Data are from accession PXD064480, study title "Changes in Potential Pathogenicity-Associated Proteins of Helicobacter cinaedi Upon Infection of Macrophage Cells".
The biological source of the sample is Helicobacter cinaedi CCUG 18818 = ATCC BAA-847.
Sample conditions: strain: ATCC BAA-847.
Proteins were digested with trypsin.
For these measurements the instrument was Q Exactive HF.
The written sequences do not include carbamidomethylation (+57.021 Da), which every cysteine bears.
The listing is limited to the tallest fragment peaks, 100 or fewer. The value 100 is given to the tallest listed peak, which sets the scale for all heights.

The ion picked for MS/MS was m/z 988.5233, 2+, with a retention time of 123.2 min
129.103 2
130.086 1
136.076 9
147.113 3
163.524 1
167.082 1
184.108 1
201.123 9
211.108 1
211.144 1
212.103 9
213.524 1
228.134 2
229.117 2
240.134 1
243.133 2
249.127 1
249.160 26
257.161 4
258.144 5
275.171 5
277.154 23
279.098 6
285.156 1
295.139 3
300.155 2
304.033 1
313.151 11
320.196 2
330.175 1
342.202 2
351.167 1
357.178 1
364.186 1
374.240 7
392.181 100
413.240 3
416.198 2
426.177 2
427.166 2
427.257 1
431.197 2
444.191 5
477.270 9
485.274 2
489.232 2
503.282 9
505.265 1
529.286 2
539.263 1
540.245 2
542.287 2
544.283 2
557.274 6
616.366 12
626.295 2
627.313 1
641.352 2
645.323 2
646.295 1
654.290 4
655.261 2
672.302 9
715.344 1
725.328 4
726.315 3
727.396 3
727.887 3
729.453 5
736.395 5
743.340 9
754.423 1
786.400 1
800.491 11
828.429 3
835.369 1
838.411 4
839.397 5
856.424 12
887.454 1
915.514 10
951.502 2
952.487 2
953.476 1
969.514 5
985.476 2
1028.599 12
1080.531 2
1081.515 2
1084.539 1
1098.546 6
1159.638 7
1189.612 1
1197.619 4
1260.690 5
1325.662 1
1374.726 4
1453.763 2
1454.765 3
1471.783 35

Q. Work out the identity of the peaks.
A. 392.181 [b3], 1471.783 [y13], 249.160 [a2], 277.154 [b2], 616.366 [y5], 1028.599 [y9], 313.151 [int PNT], 800.491 [y7], 915.514 [y8], 672.302 [int PNTMLD], 212.103 [int PN], 477.270 [a4], 503.282 [y4], 201.123 [int DI-CO], 136.076 [Imm-Y], 374.240 [y3], 1159.638 [y10], 279.098 [int YD], 557.274 [int PNTML], 1260.690 [y11], 729.453 [y6], 444.191 [int PNTM], 258.144 [y2-NH3], 275.171 [y2], 736.395 [y13²⁺], 1374.726 [y12], 257.161 [y2-H2O], 295.139 [int PNT-H2O], 727.396 [y13-H2O²⁺], 413.240 [int LDAI], 1454.765 [y13-NH3], 147.113 [y1], 727.887 [y13-NH3²⁺], 489.232 [int YDIP], 129.103 [y1-H2O], 300.155 [int LDA], 1453.763 [y13-H2O], 342.202 [int IEV], 243.133 [int IE], 228.134 [int VQ], 485.274 [y4-H2O], 229.117 [int DI], 431.197 [int MLDA], 505.265 [b4], 184.108 [int PN-CO], 130.086 [y1-NH3], 357.178 [int EVQ], 211.144 [int IP], 427.257 [int AIIE], 364.186 [a3]

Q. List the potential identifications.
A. {"LYDIPNTMLDAIIEVQK": "secure, 99%"}

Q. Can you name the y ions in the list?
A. y1, y2, y3, y4, y5, y6, y7, y8, y9, y10, y11, y12 and y13.

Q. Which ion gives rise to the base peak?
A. The annotation at m/z 392.181 is b3, which stands for the first 3 residues (LYD), charge 1+.